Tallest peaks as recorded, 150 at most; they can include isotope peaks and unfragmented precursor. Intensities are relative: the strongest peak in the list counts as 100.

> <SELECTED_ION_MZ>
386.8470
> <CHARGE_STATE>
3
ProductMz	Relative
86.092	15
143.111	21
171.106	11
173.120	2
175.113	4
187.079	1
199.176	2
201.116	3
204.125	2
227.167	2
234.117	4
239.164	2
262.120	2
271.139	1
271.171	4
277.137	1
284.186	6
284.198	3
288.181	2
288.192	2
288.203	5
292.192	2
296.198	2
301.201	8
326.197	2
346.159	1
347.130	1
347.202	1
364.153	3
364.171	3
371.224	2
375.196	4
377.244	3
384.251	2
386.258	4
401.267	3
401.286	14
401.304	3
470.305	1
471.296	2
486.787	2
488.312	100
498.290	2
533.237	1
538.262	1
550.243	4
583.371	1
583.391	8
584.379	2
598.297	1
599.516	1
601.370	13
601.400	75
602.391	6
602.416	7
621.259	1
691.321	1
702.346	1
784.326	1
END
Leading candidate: NFLYAWC[+57.0215]GK (0.90)
PTMs: carbamidomethylation on C7
Elemental formula: C55H75N13O13S
Calculated monoisotopic mass: 1157.5328 Da
Intensity explained: 4%
Bonds covered: 5 of 8
Source protein: ATP-dependent RNA helicase A (DHX9, Q08211)
Residues: 6-14
Interpreted peaks: 550.243 y4+, 375.196 b3+, 364.171 y3+, 262.120 b2+, 347.202 a3+, 538.262 b4+

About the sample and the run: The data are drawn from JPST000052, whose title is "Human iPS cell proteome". The sample analysed here came from Homo sapiens. The sample: strain: 201B7 (induced pluripotent stem cell line); material: cells. Cleavage enzyme: trypsin. The instrument was TripleTOF 5600.